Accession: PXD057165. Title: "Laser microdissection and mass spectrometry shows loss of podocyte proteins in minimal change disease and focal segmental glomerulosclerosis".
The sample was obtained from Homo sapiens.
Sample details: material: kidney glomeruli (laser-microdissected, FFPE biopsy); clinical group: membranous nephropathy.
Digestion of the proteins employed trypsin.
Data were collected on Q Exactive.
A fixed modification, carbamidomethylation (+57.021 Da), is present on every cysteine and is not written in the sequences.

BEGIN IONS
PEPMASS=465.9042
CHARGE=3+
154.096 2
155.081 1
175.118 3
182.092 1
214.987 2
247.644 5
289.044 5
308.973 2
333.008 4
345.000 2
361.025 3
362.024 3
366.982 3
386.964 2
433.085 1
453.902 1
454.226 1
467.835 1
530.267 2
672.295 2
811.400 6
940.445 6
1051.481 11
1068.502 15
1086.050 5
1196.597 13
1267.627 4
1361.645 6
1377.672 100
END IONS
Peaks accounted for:
y1: 175.12
b2-H2O: 182.09
y3^2: 247.64
y6: 811.40
y7: 940.45
y8-NH3: 1051.48
y8: 1068.50
y9: 1196.60
y10: 1267.63
Best candidate: QAKQESTEYRR [almost certain]
Modifications: none
Formula: C57H94N20O21
Theoretical neutral mass: 1394.6902 Da
Precursor mass error: +0.4 ppm
Cleavages seen: 7 of 10
Order not shown by the fragments: S6-E8, Y9-R10